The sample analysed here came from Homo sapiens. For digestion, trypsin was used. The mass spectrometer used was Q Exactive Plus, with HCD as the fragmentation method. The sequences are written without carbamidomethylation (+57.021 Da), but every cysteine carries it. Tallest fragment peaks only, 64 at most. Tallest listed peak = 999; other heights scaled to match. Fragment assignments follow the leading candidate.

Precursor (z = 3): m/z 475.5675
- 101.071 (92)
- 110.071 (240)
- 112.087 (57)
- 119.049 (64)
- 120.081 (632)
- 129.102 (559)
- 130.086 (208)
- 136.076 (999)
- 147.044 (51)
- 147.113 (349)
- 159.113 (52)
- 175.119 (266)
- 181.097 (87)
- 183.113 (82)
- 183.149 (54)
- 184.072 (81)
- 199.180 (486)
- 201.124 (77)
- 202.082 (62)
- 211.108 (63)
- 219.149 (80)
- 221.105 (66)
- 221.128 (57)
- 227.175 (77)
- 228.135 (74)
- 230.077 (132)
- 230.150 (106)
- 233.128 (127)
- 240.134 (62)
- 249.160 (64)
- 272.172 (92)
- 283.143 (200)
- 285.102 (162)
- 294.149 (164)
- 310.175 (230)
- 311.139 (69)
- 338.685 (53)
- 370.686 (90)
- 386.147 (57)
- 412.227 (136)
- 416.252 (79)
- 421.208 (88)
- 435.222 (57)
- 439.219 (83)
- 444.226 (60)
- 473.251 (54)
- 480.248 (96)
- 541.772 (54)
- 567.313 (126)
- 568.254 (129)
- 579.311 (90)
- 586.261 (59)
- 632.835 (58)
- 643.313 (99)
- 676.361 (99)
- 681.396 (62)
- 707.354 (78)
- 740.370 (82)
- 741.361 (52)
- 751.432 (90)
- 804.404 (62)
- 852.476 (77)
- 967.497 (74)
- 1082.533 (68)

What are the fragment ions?
imm H: 110.071
y1-H2O: 129.102
y1-NH3: 130.086
imm Y: 136.076
y1: 147.113
b2-CH4SO: 221.105
y2-CH4SO: 230.150
b2: 285.102
y2: 294.149
y6-CH4SO²⁺: 338.685
y6²⁺: 370.686
b3: 386.147
y4-CH4SO: 416.252
y4: 480.248
b5-H2O: 568.254
y5-CH4SO: 579.311
b5: 586.261
y5: 643.313
y6: 740.370

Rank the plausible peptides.
M[Oxidation]HTISVPYSVM[Oxidation]K, near certain
Another precursor seems to contribute: ILNDDTALKEYK/3 at m/z 474.92, with b2 227.175, y2 310.175, y3 439.219, y4 567.313, y6 751.432, y9 1082.533